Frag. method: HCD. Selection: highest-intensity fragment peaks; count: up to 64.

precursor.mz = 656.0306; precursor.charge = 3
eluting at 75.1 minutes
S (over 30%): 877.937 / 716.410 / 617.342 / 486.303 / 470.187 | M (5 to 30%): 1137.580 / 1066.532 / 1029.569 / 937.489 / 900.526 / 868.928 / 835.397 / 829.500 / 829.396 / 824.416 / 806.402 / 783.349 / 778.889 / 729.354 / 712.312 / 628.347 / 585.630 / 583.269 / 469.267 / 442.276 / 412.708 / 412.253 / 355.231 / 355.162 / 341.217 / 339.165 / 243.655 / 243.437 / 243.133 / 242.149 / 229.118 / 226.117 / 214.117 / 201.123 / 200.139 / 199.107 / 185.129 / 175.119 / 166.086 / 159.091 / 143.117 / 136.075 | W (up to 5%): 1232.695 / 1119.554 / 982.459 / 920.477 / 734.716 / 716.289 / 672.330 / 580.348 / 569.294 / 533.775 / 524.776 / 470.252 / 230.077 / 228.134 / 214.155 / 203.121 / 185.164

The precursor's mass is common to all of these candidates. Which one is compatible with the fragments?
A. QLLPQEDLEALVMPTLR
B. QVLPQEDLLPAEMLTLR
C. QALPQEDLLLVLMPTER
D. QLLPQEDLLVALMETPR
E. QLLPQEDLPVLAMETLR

Best fit: A
Matched b and y ions: 15 for A, 3 for B, 1 for C, 7 for D and 7 for E.

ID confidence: almost certain
Labelled peaks: 716.410 y6, 617.342 y5, 486.303 y4, 470.187 int PQED, 824.416 b7, 900.526 y8, 175.119 y1, 355.231 b3, 829.500 y7, 1029.569 y9, 243.655 y4++, 1137.580 b10, 355.162 int PQE, 712.312 int PQEDLE, 242.149 b2, 243.133 int LE, 1066.532 b9, 937.489 b8, 201.123 int DL-CO, 226.117 int PQ, 583.269 int PQEDL, 229.118 int DL, 185.129 int AL, 199.107 int PT, 806.402 b7-H2O, 214.155 a2, 580.348 b5, 1119.554 b10-H2O, 920.477 b8-NH3